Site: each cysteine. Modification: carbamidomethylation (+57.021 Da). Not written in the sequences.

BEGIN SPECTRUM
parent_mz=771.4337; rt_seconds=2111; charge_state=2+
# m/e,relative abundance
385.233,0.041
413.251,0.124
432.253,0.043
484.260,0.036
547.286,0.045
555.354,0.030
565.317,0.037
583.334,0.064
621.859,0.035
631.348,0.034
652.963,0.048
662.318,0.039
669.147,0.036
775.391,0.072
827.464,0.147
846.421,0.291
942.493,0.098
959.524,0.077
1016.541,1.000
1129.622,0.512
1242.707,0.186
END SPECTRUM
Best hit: EAVLIGIALDDEKR
Estimated confidence: firm
Mods: none
Cleavages seen: 9 of 13
Observed mass: 1540.853 Da
Stretches of unproven order: E1-V3, E12-R14
Matched peaks: 432.253 = y3 | 547.286 = y4 | 662.318 = y5 | 775.391 = y6 | 846.421 = y7 | 959.524 = y8 | 1016.541 = y9 | 1129.622 = y10 | 565.317 = y10^2 | 1242.707 = y11 | 621.859 = y11^2 | 583.334 = b6 | 942.493 = y8-NH3 | 555.354 = a6

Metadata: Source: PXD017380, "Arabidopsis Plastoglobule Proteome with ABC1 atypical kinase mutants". Biological source: Arabidopsis thaliana. Thylakoids pelleted from leaf homogenate; plastoglobules released by sonication and floated on sucrose, lyophilized; SDS-PAGE, lanes cut into 7 or 9 slices, in-gel trypsin digestion; label-free nano-LC-MS/MS on Q Exactive. Enzymatic digestion was performed using trypsin. MS/MS acquired on Q Exactive.